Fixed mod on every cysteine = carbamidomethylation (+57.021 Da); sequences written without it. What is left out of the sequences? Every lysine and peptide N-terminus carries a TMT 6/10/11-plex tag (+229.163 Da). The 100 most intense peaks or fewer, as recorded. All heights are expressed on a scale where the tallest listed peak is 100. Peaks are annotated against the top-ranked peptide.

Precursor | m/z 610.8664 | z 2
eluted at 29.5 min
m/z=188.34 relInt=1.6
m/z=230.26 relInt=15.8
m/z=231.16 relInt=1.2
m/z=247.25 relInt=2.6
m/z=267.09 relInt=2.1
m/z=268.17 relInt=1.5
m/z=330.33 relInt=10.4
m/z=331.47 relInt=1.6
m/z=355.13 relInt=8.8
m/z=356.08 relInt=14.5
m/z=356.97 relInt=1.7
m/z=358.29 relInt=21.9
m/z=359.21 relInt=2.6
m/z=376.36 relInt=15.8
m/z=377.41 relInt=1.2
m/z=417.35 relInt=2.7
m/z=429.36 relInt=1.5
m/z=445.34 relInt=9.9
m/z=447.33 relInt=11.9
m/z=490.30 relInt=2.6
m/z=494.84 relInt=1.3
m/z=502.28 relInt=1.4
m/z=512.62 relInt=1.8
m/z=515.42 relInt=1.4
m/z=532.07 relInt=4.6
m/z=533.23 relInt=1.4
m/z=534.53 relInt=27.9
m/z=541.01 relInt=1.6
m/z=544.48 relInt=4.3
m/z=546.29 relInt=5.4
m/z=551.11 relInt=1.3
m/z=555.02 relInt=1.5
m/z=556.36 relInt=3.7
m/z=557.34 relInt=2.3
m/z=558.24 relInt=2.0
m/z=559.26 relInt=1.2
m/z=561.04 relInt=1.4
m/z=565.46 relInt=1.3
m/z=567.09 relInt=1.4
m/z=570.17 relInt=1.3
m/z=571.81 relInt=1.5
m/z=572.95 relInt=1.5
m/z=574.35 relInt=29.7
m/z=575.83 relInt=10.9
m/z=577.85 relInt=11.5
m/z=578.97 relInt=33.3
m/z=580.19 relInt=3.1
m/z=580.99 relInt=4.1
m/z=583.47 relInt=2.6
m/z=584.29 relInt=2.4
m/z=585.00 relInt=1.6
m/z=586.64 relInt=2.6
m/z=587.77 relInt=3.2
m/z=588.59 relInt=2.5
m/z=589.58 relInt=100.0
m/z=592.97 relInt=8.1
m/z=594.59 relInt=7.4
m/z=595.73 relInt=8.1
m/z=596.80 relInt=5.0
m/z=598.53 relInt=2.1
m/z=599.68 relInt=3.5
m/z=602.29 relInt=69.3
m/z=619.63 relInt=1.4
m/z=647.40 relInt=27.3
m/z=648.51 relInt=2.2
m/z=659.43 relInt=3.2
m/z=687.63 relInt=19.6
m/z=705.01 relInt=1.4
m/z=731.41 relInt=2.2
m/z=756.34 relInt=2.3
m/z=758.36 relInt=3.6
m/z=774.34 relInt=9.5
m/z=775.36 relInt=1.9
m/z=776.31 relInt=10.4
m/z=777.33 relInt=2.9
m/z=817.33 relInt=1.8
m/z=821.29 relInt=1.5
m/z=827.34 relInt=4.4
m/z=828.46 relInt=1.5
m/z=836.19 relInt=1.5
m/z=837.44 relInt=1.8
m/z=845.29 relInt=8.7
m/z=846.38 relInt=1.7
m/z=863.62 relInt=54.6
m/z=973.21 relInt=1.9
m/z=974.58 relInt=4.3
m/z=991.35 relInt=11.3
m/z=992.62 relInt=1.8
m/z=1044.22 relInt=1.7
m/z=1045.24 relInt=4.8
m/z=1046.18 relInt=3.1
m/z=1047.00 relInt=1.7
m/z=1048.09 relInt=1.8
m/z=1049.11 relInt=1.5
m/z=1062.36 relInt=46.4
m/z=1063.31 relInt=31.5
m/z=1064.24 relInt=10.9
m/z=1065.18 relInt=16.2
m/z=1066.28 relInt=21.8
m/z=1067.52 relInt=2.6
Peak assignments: y1 +K at 376.36; y2 +A at 447.33; y3 +S at 534.53; y4 +L at 647.40; y5 +E at 776.31; y6 +S at 863.62; b1 +Q at 358.29; b2 +S at 445.34; b3 +E at 574.35; b4 +L at 687.63; b5 +S at 774.34; b3-H2O at 556.36; b5-H2O at 756.34; a1 at 330.33; a2 at 417.35; a3 at 546.29; a4 at 659.43; prec-H2O²⁺ at 602.29; y1 iso1 at 377.41; y4 iso1 at 648.51; b5 iso1 at 775.36; y5 iso1 at 777.33
Candidate: QSELSAK - very high
Chemical formula: C47[13C]8H95N11[15N]2O17; Intensity explained: 41%; Backbone bonds with an ion: 6 of 6; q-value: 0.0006; Protein's organism: Homo sapiens; Observed mass: 1219.718 Da

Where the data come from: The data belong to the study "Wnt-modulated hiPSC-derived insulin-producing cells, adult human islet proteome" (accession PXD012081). This sample is of Homo sapiens origin. Recorded for this sample: run type: fraction series; material: hiPSC-derived pancreatic endocrine cells and adult pancreatic islets (mixed in TMT pool); extract: basic pH reversed-phase peptide fraction. Proteolysis: trypsin. Data were collected with CID fragmentation on Orbitrap Fusion. Low-resolution MS/MS; allow 0.5 m/z on fragment masses.